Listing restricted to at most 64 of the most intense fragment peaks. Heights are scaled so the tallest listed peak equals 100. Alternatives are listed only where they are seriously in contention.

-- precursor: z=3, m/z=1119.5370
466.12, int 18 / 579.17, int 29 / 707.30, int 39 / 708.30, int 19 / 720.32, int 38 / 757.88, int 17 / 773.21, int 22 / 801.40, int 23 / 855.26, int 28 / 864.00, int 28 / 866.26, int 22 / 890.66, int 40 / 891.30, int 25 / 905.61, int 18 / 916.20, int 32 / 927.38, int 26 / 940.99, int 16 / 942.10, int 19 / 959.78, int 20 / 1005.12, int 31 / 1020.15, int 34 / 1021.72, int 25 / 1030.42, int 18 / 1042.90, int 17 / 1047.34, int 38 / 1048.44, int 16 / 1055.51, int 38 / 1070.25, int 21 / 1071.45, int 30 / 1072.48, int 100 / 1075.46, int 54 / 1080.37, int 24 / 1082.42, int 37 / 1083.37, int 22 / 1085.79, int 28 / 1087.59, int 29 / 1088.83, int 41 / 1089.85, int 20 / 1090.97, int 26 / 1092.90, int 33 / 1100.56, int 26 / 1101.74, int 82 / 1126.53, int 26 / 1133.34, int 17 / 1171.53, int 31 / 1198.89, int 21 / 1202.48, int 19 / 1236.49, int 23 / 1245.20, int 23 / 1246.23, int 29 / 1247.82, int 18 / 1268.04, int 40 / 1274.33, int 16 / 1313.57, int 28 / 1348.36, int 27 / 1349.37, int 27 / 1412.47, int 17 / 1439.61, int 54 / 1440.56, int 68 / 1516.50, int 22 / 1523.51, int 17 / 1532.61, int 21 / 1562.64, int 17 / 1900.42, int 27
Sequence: AFQFVETHGEVCPANWTPESPTIKPSPTASK
Est. probability: 0.85
Modifications: none; Formula: C151H226N38O47S; Theoretical neutral mass: 3355.6183 Da; Share of listed intensity explained: 20%; Bond coverage: 8 of 30; Residues the ladder does not order: A1-T7, H8-C12, P13-A14, W16-T17, P18-E19, P21-A29, S30-K31
Fragment assignments:
1126.53,y11
1439.61,y14 +PES
720.32,y14^2
864.00,y16^2 +WT
1005.12,y19^2 +PAN
1268.04,y24^2
1516.50,b14
959.78,b17^2 +NWT
1072.48,b19^2 +PE
1562.64,b29^2

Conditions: Peptides were generated by digestion with trypsin. For these spectra the fragmentation method was CID. Fragment m/z values are accurate only to about 0.5.